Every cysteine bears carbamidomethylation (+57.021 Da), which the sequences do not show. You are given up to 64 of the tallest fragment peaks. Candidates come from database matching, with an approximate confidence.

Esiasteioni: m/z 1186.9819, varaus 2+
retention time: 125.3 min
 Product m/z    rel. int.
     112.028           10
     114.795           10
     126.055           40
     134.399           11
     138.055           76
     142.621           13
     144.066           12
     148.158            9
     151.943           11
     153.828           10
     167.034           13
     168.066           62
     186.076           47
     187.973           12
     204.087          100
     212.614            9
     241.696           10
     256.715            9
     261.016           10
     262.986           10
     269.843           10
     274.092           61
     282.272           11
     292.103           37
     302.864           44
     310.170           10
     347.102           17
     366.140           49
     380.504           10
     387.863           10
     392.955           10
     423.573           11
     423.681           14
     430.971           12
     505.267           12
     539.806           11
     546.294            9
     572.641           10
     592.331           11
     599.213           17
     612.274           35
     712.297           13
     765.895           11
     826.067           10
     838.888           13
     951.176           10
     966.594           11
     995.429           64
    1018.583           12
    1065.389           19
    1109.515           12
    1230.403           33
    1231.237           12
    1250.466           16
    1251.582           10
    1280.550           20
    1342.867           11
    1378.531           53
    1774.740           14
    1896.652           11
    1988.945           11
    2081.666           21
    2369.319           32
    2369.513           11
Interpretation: RNEET(+79.97)PEEGQQPWLCGESF
Reliability: 0.90
PTMs: phosphorylation on T5 | Calculated monoisotopic mass: 2371.9417 Da | Precursor mass error: +3.2 ppm | Matched intensity: 20% | Protein: Ganglioside-induced differentiation-associated protein 1 (GDAP1, Q8TB36) | Position in protein: 226-244 | Protein's organism: Homo sapiens | Measured neutral mass: 2371.949 Da | Specificity: one end was not made by the enzyme | Order not shown by the fragments: R1-E8, G9-Q10, P12-W13, C15-F19
Assignments:
995.429  y8+
1378.531  b11+
612.274  b5-H3PO4+
1280.550  b11-H3PO4+
1065.389  b8+
599.213  y5+
1250.466  b10+
1774.740  b14+
712.297  y6+
838.888  b14-H3PO4++

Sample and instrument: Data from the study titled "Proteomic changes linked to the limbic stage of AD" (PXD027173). The sample material stems from Homo sapiens. The sample: material: brain tissue, entorhinal cortex; clinical group: Alzheimer's disease (Braak stage III-IV); extract: Fe(III)-IMAC phosphopeptide enrichment. Proteins were proteolysed with trypsin. Run on Q Exactive HF, fragmented with HCD.